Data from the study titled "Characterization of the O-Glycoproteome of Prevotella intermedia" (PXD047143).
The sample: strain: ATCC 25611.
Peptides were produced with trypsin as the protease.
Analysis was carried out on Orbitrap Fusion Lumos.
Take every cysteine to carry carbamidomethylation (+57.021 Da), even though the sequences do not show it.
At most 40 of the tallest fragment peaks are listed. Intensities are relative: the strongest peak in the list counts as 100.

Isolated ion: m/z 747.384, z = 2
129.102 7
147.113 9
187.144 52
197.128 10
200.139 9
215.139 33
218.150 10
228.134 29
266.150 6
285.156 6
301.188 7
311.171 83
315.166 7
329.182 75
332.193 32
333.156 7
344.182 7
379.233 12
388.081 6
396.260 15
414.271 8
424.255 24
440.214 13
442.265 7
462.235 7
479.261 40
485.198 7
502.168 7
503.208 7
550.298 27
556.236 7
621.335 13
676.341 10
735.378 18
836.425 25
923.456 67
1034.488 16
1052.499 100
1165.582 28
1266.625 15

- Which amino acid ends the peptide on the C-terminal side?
  K, lysine.

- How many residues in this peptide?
  It has 15 residues.

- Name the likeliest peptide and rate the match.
  GGITIESTNAAFNAK
Confidence in the match: 99%

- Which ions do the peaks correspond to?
  129.102 [y1-H2O] | 147.113 [y1] | 187.144 [internal IT-CO] | 197.128 [internal IT-H2O] | 200.139 [a3] | 215.139 [internal IT] | 218.150 [y2] | 228.134 [b3] | 301.188 [a4] | 311.171 [b4-H2O] | 315.166 [y3-NH3] | 329.182 [b4] | 332.193 [y3] | 333.156 [internal AFN] | 344.182 [internal TIE] | 414.271 [a5] | 424.255 [b5-H2O] | 442.265 [b5] | 462.235 [y9 2+] | 479.261 [y4] | 550.298 [y5] | 621.335 [y6] | 735.378 [y7] | 836.425 [y8] | 923.456 [y9] | 1034.488 [y10-H2O] | 1052.499 [y10] | 1165.582 [y11] | 1266.625 [y12]

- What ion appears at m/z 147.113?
  Ion y1 is the peak at m/z 147.113: the last residue (K), charge 1+.

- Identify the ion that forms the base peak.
  You are looking at y10 at m/z 1052.499, which corresponds to the last 10 residues (ESTNAAFNAK), charge 1+.

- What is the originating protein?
  Chitobiase (CUC04_01365, A0A2G9II14), residues 38 to 52 (shared; other genes: 2).